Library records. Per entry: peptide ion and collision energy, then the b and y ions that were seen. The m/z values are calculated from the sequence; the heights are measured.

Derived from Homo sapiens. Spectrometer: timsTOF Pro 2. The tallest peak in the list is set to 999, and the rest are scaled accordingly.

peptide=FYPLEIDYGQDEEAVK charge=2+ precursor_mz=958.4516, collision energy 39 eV
[
[311.139, 509] [b2],
[521.276, 432] [b4],
[650.318, 805] [b5],
[690.330, 543] [y6],
[875.411, 213] [y8],
[878.429, 999] [b7],
[1038.474, 470] [y9],
[1041.493, 276] [b8],
[1153.501, 470] [y10],
[1266.585, 611] [y11],
[1395.627, 480] [y12]
]

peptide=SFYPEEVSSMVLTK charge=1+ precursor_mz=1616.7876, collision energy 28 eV
[
[398.171, 240] [b3],
[852.377, 610] [b7],
[864.486, 493] [y8],
[1219.624, 999] [y11],
[1256.550, 221] [b11]
]

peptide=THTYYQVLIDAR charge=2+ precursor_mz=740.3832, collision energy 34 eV
[
[239.114, 430] [b2],
[246.156, 999] [y2],
[340.162, 889] [b3],
[361.183, 684] [y3],
[503.225, 646] [b4],
[587.351, 359] [y5],
[686.420, 673] [y6],
[814.478, 359] [y7],
[893.415, 464] [b7],
[977.541, 723] [y8],
[1140.605, 436] [y9],
[1234.610, 420] [b10],
[1241.652, 441] [y10]
]

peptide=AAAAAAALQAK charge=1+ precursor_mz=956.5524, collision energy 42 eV
[
[356.193, 531] [b5],
[427.230, 453] [b6],
[459.293, 404] [y4],
[498.267, 595] [b7],
[530.330, 800] [y5],
[611.351, 531] [b8],
[672.404, 999] [y7],
[739.410, 539] [b9],
[743.441, 496] [y8],
[810.447, 800] [b10]
]